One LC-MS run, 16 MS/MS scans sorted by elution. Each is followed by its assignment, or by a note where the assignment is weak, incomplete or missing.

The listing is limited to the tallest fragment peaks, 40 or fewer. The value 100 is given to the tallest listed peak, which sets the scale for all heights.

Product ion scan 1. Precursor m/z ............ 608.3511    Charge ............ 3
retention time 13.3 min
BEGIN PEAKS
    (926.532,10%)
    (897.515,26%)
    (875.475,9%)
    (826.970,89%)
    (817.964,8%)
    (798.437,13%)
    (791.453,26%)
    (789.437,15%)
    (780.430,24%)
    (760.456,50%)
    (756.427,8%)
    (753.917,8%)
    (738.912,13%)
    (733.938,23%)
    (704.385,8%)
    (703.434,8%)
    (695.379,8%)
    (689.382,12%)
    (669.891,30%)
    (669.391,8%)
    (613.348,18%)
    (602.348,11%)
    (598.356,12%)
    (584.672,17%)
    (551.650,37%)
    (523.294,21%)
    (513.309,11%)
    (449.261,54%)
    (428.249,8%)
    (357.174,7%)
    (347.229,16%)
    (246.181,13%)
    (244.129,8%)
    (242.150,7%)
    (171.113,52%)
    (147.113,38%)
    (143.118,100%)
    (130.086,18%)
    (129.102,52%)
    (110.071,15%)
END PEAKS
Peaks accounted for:
147.113  y1 +K
246.181  y2 +V
347.229  y3 +T
703.434  y7
760.456  y8 +G
897.515  y9 +H
449.261  y9(2+)
513.309  y10(2+) +K
613.348  y12(2+) +AE
669.891  y13(2+) +L
733.938  y14(2+) +K
791.453  y15(2+) +D
826.970  y16(2+) +A
551.650  y16(3+)
584.672  y17(3+) +V
171.113  b2 +AV
242.150  b3 +A
357.174  b4 +D
598.356  b6 +KL
669.391  b7 +A
798.437  b8 +E
926.532  b9 +K
689.382  b14(2+)
738.912  b15(2+) +V
789.437  b16(2+) +T
129.102  y1-18
130.086  y1-17
817.964  y16-18(2+)
780.430  b8-18
523.294  b10-18(2+)
143.118  a2
602.348  precursor-18(3+)
244.129  internal DK
428.249  internal ADKL
110.071  Imm-H
Shortlist:
  AVADKLAEKHGGSIVTVK (prob. 99%)
Mods: none
Precursor mass error: +0.1 ppm
Matched intensity: 95%
From protein: Peptidase M16 domain protein (Amuc_0576, B2UPD6)

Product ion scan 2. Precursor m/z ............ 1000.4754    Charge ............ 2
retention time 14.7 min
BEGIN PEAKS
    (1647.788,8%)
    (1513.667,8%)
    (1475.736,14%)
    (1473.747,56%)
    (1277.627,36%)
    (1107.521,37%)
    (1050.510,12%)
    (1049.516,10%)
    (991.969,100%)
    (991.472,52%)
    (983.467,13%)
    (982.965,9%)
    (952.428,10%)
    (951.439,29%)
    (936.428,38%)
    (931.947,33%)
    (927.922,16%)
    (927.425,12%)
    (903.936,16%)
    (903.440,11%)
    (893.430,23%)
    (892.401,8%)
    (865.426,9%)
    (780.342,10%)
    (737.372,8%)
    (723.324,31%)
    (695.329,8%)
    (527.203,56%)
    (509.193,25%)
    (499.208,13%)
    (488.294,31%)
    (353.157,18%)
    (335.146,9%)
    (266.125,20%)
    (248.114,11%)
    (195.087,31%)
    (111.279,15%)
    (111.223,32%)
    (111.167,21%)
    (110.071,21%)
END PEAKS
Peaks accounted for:
1475.736  y13
931.947  y16(2+) +EEE
936.428  b8
991.472  precursor-18(2+)
991.969  precursor-17(2+)
110.071  Imm-H
Shortlist:
  HEEELLQGSMDQSLIDR (prob. 60%)

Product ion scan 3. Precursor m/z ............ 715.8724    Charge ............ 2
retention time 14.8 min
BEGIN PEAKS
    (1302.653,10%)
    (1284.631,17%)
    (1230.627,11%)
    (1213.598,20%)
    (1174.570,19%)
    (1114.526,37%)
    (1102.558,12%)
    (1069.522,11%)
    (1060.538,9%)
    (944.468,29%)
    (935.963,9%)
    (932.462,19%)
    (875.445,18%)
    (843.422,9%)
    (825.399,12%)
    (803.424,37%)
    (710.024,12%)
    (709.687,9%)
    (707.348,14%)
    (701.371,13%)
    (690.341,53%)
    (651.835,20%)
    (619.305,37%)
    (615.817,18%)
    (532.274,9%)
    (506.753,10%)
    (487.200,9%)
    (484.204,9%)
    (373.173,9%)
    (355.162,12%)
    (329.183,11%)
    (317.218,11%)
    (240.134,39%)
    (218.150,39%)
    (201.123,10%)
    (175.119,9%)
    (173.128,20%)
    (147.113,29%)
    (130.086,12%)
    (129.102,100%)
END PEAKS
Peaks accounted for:
147.113  y1 +K
218.150  y2 +A
317.218  y3 +V
1102.558  y9
1230.627  y10 +Q
615.817  y10(2+)
201.123  b2 +TV
329.183  b3 +Q
1114.526  b9
1213.598  b10 +V
1284.631  b11 +A
129.102  y1-18
130.086  y1-17
173.128  a2
Shortlist:
  TVQAWREQDVAK (prob. 90%)
Mods: none
Precursor mass error: -0.8 ppm
Matched intensity: 44%
From protein: Methionine synthase (Amuc_1961, B2UNQ8)
Likely co-fragmented peptide: EKDELEVKNQELASANEAK, charge 3, m/z 715.69; its peaks: b3 373.173, y5 532.274, y6 619.305, y7 690.341, y8 803.424, y9 932.462, y11 1174.570

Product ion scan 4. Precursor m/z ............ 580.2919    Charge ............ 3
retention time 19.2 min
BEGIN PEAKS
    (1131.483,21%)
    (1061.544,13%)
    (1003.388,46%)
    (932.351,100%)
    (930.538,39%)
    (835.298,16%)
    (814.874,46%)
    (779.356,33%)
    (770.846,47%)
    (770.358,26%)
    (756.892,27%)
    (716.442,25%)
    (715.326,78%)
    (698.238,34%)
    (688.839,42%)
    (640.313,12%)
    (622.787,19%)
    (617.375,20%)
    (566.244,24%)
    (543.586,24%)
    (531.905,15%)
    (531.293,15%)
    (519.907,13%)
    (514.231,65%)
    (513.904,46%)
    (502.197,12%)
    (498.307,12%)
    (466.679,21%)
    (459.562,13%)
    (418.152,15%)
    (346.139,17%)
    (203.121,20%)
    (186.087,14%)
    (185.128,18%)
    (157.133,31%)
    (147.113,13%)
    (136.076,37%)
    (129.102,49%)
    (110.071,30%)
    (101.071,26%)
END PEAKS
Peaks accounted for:
147.113  y1 +K
129.102  y1-18
101.071  Imm-Q
110.071  Imm-H
136.076  Imm-Y
Shortlist:
  HGAGYKNM(ox)LQSEFIK (prob. 60%)

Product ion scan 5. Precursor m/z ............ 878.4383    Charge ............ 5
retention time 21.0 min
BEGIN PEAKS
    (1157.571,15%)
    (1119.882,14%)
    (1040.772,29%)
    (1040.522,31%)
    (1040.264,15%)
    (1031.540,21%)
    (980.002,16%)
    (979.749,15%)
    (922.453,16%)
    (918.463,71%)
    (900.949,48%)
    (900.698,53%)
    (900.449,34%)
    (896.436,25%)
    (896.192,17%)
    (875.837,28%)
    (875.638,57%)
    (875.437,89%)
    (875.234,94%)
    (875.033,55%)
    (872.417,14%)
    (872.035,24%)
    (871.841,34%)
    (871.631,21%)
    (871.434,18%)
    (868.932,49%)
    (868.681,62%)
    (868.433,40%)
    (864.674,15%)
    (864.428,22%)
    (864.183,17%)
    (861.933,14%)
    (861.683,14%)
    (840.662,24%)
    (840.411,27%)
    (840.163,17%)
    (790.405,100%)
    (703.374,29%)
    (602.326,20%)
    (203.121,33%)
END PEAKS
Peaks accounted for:
602.326  y5
703.374  y6 +T
790.405  y7 +S
918.463  y8 +Q
1031.540  y9 +L
1119.882  b29(3+)
1157.571  b30(3+) +L
900.449  y8-18
203.121  a2
875.033  precursor-17(5+)
875.234  precursor-17(5+) iso1
875.437  precursor-17(5+) iso2
875.638  precursor-17(5+) iso3
Shortlist:
  MVNEGHEVGNHTWNHVYLSKVPREKAESQLQSTNEAIR (prob. 60%)

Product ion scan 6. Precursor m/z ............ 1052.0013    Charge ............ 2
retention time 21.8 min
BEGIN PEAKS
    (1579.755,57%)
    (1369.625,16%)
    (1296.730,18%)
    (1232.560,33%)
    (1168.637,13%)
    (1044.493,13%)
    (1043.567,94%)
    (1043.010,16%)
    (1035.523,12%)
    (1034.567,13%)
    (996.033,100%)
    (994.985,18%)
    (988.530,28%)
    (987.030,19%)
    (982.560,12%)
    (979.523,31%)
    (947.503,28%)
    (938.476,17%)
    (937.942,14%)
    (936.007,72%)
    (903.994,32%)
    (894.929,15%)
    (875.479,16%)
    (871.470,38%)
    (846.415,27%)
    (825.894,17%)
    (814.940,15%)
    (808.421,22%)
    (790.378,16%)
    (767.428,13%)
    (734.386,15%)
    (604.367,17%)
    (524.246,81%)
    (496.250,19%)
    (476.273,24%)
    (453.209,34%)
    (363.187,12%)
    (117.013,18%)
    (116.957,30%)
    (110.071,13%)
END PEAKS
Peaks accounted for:
846.415  y8
1232.560  y12
1369.625  y13 +H
1579.755  y15 +PL
790.378  y15(2+)
825.894  y16(2+) +A
937.942  y18(2+) +SH
453.209  b4
524.246  b5 +A
734.386  b7 +PL
496.250  a5
110.071  Imm-H
Shortlist:
  DLSHAPLHGAEEPSVGEVCR (prob. 90%)
Mods: none
Precursor mass error: +1.4 ppm
Matched intensity: 31%
From protein: Anthranilate synthase (Amuc_1531, B2ULG5)
Likely co-fragmented peptide: IPSGPIQDKWSKYKLESK, charge 2, m/z 1052.58; its peaks: y3 363.187, y4 476.273, y5 604.367, y6 767.428, b8 808.421, y8 982.560, y9 1168.637, y10 1296.730

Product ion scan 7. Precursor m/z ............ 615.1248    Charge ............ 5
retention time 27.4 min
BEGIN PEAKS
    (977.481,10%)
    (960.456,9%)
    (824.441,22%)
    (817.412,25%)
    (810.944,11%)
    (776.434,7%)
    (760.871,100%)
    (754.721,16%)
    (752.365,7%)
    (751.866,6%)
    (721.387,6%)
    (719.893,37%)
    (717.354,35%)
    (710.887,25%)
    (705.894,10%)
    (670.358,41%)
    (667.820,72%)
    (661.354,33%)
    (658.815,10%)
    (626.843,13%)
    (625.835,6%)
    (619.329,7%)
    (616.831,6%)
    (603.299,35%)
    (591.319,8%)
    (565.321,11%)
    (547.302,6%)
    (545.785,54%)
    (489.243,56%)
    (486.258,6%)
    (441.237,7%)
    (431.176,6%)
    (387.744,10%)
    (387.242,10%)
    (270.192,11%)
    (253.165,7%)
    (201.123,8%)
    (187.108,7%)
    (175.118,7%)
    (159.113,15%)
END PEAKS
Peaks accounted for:
175.118  y1 +R
565.321  y4 +YRA
977.481  y8
489.243  y8(2+)
545.785  y9(2+) +I
603.299  y10(2+) +D
667.820  y11(2+) +E
717.354  y12(2+) +V
760.871  y13(2+) +S
817.412  y14(2+) +I
270.192  b2 +LR
619.329  b5 +PHD
591.319  b10(2+)
626.843  b11(2+) +A
670.358  b12(2+) +S
719.893  b13(2+) +V
776.434  b14(2+) +I
661.354  b18(3+)
960.456  y8-17
658.815  y11-18(2+)
751.866  y13-18(2+)
253.165  b2-17
710.887  b13-18(2+)
810.944  b15-18(2+)
159.113  internal SV-28
187.108  internal SV
201.123  internal LS
431.176  internal SVED
752.365  y13-18(2+) iso1
Shortlist:
  LRPHDKYLSAASVISVEDIPAEDYRAR (prob. 99%)
Mods: none
Precursor mass error: +1.3 ppm
Matched intensity: 86%
From protein: Transcription termination factor Rho (rho, B2UR37)

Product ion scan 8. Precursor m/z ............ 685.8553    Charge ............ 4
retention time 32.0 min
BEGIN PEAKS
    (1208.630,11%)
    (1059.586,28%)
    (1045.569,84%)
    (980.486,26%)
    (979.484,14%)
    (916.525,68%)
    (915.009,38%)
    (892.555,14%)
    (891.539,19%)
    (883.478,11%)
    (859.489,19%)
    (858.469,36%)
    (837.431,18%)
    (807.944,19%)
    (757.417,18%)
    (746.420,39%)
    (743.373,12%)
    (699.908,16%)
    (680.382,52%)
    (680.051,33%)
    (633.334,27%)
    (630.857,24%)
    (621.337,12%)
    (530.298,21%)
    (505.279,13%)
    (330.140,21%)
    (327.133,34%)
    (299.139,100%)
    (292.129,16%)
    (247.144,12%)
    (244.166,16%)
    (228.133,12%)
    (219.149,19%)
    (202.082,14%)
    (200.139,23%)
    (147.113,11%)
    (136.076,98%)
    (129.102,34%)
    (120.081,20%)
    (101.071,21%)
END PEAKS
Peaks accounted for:
147.113  y1 +K
1059.586  y9
530.298  y9(2+)
837.431  y15(2+)
202.082  b2 +SN
330.140  b3 +Q
129.102  y1-18
101.071  Imm-Q
120.081  Imm-F
136.076  Imm-Y
Shortlist:
  SNQVFVYTKPGMDITPTVMKELNK (prob. 60%)
Likely co-fragmented peptide: YYEGLIQNFPK, charge 2, m/z 686.35; its peaks: y2 244.166, b2 327.133, y4 505.279, y5 633.334, y6 746.420, y8 916.525, y9 1045.569, y10 1208.630

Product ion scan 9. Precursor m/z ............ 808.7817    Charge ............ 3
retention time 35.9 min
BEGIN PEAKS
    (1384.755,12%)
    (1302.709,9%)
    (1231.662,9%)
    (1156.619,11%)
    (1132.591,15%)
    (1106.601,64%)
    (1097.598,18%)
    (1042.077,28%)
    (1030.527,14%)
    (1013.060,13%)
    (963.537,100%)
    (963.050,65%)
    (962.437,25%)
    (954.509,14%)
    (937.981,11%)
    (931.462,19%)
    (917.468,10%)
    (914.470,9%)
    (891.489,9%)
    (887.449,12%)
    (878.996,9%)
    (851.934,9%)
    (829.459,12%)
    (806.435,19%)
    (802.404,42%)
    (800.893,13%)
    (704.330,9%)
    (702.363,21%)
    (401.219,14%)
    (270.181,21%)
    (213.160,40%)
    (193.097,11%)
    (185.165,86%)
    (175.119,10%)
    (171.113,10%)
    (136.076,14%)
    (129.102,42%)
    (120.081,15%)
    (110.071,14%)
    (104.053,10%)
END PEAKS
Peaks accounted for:
917.468  y9
1132.591  y11 +SK
1231.662  y12 +V
1302.709  y13 +A
829.459  y16(2+) +ILE
878.996  y17(2+) +V
963.050  y19(2+) +PA
1042.077  y21(2+) +GT
1106.601  y22(2+) +E
213.160  b2 +LV
129.102  y1-18
1097.598  y22-18(2+)
185.165  a2
171.113  internal AV
Shortlist:
  LVEGTPAVILEAVSKDEANAAKAK (prob. 90%)
Mods: none
Precursor mass error: -1.6 ppm
Matched intensity: 47%
From protein: Large ribosomal subunit protein bL12 (rplL, B2UQY3)

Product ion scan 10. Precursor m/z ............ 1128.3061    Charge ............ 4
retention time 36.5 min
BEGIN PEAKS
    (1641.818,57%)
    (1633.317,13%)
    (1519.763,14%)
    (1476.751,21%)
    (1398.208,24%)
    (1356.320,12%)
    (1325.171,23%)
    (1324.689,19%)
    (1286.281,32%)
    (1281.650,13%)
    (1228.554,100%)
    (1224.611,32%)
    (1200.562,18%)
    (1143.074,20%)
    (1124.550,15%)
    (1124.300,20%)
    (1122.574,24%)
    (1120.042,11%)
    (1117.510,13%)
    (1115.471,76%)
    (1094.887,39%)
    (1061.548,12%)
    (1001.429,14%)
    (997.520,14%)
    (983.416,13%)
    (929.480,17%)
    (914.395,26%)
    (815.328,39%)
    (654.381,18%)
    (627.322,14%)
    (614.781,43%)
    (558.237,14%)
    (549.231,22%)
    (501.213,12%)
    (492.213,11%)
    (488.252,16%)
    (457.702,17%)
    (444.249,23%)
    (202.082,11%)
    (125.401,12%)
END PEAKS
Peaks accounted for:
627.322  y5
929.480  y8 +SSK
1061.548  y19(2+)
1143.074  y20(2+) +Y
1224.611  y21(2+) +Y
1398.208  y24(2+) +FSI
1519.763  y27(2+) +SGV
1641.818  y29(2+) +PF
1094.887  y29(3+)
815.328  b7
914.395  b8 +V
457.702  b8(2+)
1001.429  b9 +S
501.213  b9(2+)
1115.471  b10 +N
558.237  b10(2+)
1228.554  b11 +I
614.781  b11(2+)
1633.317  y29-17(2+)
983.416  b9-18
492.213  b9-18(2+)
549.231  b10-18(2+)
1200.562  a11
202.082  internal SN
488.252  internal PFSGV
Shortlist:
  RQDNGEDVSNIPFSGVFSIYYESSKTPSYITVSSKHQTNK (prob. 90%)
Mods: none
Precursor mass error: +5.1 ppm
Matched intensity: 72%
From protein: Uncharacterized protein (Amuc_0826, B2UQC4)

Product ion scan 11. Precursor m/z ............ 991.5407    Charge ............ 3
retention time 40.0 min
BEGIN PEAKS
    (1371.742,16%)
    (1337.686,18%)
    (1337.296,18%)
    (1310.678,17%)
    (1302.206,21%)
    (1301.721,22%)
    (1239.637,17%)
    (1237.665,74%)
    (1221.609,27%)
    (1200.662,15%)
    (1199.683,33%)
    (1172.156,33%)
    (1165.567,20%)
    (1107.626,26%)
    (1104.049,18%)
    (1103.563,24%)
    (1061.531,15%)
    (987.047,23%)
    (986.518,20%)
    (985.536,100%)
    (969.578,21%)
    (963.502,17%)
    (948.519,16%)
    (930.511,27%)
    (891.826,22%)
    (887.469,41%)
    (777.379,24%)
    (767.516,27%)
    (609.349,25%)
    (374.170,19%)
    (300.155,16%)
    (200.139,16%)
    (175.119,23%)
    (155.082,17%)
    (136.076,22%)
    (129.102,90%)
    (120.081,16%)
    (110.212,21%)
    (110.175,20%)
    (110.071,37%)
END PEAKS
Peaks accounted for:
175.119  y1 +R
767.516  y7
969.578  y9 +AM
1199.683  y11 +TE
1371.742  y13 +GD
930.511  y17(2+)
987.047  y18(2+) +L
1107.626  y20(2+) +QI
1172.156  y21(2+) +E
1237.665  y22(2+) +M
1301.721  y23(2+) +K
891.826  y24(3+) +A
300.155  b3 +EGI
887.469  b16(2+)
1103.563  b20(2+)
985.536  precursor-18(3+)
200.139  internal AK
120.081  Imm-F
Shortlist:
  EGIAKMEQILGRKFGDTEAMPLLVAVR (prob. 90%)
Mods: none
Precursor mass error: +0.5 ppm
Matched intensity: 52%
From protein: Pyruvate, phosphate dikinase (Amuc_1974, B2UNS1)

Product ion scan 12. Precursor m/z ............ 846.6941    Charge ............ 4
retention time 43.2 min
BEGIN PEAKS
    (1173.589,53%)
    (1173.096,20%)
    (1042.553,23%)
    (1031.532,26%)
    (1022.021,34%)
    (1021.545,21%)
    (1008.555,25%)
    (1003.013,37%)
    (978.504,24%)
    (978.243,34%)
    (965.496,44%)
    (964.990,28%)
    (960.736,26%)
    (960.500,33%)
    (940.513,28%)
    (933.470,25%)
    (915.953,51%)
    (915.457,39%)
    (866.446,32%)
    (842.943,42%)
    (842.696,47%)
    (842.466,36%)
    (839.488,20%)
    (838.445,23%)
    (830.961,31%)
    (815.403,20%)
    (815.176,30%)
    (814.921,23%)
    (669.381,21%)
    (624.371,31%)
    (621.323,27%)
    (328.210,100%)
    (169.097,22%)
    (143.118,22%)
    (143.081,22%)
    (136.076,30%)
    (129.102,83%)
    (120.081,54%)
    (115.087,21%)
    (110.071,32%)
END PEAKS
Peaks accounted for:
669.381  y6
839.488  y8 +GI
621.323  y12(2+)
915.457  b17(2+)
964.990  b18(2+) +V
1021.545  b19(2+) +I
1173.096  b22(2+) +TSD
815.403  b23(3+) +V
129.102  y1-18
110.071  Imm-H
915.953  b17(2+) iso1
965.496  b18(2+) iso1
1173.589  b22(2+) iso1
Shortlist:
  SAAESSRELRNAVETLDVITSDVTGIHATGRK (prob. 90%)
Mods: none
Precursor mass error: +1.0 ppm
Matched intensity: 34%
From protein: Uncharacterized protein (Amuc_0513, B2UNY1)

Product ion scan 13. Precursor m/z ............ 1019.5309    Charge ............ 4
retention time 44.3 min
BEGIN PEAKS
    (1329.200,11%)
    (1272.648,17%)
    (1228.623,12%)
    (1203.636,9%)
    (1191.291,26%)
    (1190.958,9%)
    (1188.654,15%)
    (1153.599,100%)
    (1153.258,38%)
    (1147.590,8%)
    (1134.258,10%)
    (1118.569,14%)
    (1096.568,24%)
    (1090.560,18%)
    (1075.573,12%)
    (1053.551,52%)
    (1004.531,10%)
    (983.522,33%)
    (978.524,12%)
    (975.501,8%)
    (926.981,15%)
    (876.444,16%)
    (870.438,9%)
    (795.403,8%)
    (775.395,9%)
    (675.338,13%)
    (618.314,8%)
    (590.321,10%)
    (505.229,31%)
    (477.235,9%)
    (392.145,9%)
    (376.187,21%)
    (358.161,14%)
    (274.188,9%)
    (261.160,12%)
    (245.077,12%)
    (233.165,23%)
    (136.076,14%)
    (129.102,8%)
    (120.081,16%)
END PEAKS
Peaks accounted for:
274.188  y2 +VR
775.395  y7
876.444  y8 +T
1004.531  y9 +K
1075.573  y10 +A
1188.654  y11 +L
1203.636  y23(2+)
1053.551  y29(3+)
1096.568  y30(3+) +E
1134.258  y31(3+) +I
1153.258  y32(3+) +G
1190.958  y33(3+) +L
261.160  b2 +LF
376.187  b3 +D
505.229  b4 +E
618.314  b5 +L
675.338  b6 +G
233.165  a2
477.235  a4
590.321  a5
245.077  internal DE
358.161  internal DEL
392.145  internal FDE
120.081  Imm-F
136.076  Imm-Y
1153.599  y32(3+) iso1
1191.291  y33(3+) iso1
Shortlist:
  LFDELGIEPEIYHLNEAHGLAAAFHVLAKTGSVEEVR (prob. 90%)
Mods: none
Precursor mass error: +2.3 ppm
Matched intensity: 75%
From protein: Alpha-glucan phosphorylase (Amuc_0235, B2UMC9)

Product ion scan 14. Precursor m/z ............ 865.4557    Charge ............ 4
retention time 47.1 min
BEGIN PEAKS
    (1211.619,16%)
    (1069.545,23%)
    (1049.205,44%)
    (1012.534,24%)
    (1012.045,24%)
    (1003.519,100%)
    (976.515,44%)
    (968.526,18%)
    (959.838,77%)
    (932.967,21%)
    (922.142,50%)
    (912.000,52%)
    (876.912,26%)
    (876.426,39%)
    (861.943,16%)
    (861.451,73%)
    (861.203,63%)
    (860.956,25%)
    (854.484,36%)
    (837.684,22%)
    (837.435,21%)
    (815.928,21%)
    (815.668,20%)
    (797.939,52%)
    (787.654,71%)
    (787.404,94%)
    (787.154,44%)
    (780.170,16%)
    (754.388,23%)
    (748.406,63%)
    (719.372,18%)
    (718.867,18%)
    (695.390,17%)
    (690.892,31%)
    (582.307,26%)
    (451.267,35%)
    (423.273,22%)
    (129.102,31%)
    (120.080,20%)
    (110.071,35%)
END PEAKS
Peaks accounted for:
690.892  y13(2+)
748.406  y14(2+) +D
797.939  y15(2+) +V
854.484  y16(2+) +L
912.000  y17(2+) +D
976.515  y18(2+) +E
1012.045  y19(2+) +A
1211.619  y23(2+)
959.838  y27(3+)
1003.519  y28(3+) +M
1049.205  y29(3+) +H
787.154  y29(4+)
451.267  b4
582.307  b5 +M
695.390  b6 +L
718.867  b13(2+)
754.388  b14(2+) +A
876.426  b16(2+) +ED
932.967  b17(2+) +L
922.142  b26(3+)
423.273  a4
860.956  precursor-18(4+)
861.203  precursor-17(4+)
110.071  Imm-H
719.372  b13(2+) iso1
787.404  y29(4+) iso1
787.654  y29(4+) iso2
861.451  precursor-17(4+) iso1
Shortlist:
  LSLHMLGREPSTNAEDLVDVAAEIAMGRPLPR (prob. 90%)
Mods: none
Precursor mass error: +3.7 ppm
Matched intensity: 82%
From protein: RNA helicase (Amuc_0808, B2UQA6)

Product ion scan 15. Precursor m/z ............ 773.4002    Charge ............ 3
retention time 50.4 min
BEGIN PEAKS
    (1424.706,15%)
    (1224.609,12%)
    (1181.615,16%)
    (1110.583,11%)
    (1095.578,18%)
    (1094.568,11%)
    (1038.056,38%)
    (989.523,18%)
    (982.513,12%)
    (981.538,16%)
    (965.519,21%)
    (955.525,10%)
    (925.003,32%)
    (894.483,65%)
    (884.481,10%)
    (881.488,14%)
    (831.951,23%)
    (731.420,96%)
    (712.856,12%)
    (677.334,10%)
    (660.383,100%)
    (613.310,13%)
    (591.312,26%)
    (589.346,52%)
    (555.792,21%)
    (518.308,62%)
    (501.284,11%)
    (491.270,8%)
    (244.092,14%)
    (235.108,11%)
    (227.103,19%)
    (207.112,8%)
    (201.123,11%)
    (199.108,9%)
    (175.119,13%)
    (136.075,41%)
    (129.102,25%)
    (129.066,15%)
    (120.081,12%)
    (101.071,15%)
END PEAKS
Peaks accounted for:
175.119  y1 +R
518.308  y4 +PFV
589.346  y5 +A
660.383  y6 +A
731.420  y7 +A
894.483  y8 +Y
965.519  y9 +A
1094.568  y10 +E
831.951  y15(2+)
881.488  y16(2+) +V
925.003  y17(2+) +S
989.523  y18(2+) +E
1038.056  y19(2+) +P
129.066  b2 +GA
244.092  b3 +D
1095.578  b11
677.334  b13(2+) +EE
1424.706  b14 +A
712.856  b14(2+)
501.284  y4-17
101.071  a2
199.108  internal PE-28
207.112  internal AY-28
227.103  internal PE
235.108  internal AY
120.081  Imm-F
136.075  Imm-Y
Shortlist:
  GADPESVGRLLEEAYAAAPFVR (prob. 99%)
Mods: none
Precursor mass error: +3.7 ppm
Matched intensity: 80%
From protein: N-acetyl-gamma-glutamyl-phosphate reductase (argC, B2UKZ6)

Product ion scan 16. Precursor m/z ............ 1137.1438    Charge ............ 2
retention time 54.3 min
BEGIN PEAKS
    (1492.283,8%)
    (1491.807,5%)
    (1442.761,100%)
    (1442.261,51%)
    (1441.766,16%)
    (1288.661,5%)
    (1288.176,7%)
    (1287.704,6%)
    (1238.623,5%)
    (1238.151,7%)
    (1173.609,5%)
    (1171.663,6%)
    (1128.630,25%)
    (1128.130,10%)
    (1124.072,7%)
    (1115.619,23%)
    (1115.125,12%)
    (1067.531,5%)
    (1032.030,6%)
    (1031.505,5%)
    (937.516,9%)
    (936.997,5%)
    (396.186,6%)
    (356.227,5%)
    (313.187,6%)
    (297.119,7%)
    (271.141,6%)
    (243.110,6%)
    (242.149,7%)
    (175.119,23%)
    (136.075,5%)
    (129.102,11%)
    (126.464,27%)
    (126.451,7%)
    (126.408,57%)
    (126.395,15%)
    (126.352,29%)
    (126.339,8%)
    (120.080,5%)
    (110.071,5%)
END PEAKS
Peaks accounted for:
175.119  y1 +R
242.149  b3 +LGA
313.187  b4 +A
1171.663  y10-17
936.997  y16-17(2+)
1128.130  precursor-18(2+)
1128.630  precursor-17(2+)
120.080  Imm-F
Shortlist:
  LGAAAPTGLFWGTRTLLQMLR (prob. 60%)

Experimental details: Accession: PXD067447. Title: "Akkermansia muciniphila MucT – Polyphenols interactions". Organism: Akkermansia muciniphila ATCC BAA-835. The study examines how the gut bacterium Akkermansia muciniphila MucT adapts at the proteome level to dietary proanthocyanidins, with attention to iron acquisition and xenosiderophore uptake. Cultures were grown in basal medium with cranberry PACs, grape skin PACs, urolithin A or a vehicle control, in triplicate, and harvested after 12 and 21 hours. Recorded for this sample: strain: MucT (ATCC BAA-835); material: cells; medium: basal medium; treatment: vehicle control; time: 21 h. Proteolysis was carried out with trypsin. The spectra come from Orbitrap Exploris 480, and fragmentation was by HCD.